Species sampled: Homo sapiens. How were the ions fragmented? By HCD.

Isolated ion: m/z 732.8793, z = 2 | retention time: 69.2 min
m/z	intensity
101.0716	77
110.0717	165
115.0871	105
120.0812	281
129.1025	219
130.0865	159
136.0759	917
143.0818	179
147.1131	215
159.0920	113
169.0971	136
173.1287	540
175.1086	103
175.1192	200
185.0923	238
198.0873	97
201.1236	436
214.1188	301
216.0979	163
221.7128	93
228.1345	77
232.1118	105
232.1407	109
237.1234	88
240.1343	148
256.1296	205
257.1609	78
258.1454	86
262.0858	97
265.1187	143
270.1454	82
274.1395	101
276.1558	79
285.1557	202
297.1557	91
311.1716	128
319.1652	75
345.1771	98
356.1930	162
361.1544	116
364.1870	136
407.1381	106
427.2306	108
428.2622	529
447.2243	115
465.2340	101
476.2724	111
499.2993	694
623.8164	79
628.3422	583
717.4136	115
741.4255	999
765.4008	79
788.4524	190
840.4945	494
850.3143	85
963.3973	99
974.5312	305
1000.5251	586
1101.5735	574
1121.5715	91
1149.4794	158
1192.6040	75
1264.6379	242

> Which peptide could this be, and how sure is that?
{"SLYTC(cam)VLEAPVGR": "99%"}

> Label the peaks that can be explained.
175.1192,y1
232.1407,y2
428.2622,y4
499.2993,y5
628.3422,y6
741.4255,y7
840.4945,y8
1000.5251,y9
1101.5735,y10
1264.6379,y11
201.1236,b2
364.1870,b3
465.2340,b4
623.8164,y11-H2O^2
447.2243,b4-H2O
173.1287,a2
169.0971,AP internal
237.1234,YT-CO internal
262.0858,TC(cam) internal
265.1187,YT internal
361.1544,TC(cam)V internal
136.0759,imm. Y